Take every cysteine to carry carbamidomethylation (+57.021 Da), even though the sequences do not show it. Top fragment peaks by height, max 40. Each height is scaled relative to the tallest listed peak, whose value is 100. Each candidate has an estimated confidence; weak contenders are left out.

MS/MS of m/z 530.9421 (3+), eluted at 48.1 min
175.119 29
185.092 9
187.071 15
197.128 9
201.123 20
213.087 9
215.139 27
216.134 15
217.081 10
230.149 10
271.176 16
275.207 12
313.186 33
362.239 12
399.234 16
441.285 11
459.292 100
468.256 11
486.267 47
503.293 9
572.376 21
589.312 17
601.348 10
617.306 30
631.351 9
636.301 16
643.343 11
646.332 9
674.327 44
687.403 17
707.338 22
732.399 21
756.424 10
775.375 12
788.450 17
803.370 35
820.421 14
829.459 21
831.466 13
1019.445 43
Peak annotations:
y2 275.207
y3 362.239
y4 459.292
y4 2+ 230.149
y5 572.376
y6 687.403
y7 788.450
b3 399.234
b4 486.267
b5 617.306
b6 674.327
b7 803.370
b9 1019.445
y4-H2O 441.285
b4-H2O 468.256
a5 589.312
a6 646.332
a7 775.375
internal PS 185.092
internal GE 187.071
internal SK 216.134
internal ES 217.081
internal PSK 313.186
ID: RLESMGETDIPSKK
Posterior probability: 99%
Lower-ranked matches: none found
Calculated mass: 1589.8083 Da
Precursor mass error: -2.4 ppm
Intensity explained: 67%
Bond coverage: 10 of 13
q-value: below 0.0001
Protein's organism: Ruegeria pomeroyi
Stretches of unproven order: R1-E3

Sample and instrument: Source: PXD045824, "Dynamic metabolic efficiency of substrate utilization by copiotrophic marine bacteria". Organisms in this study: Alteromonas macleodii and Ruegeria pomeroyi DSS-3. Sample conditions: strain: DSS-3; material: cells; medium: acetate. Digest: trypsin. Recorded on Orbitrap Fusion.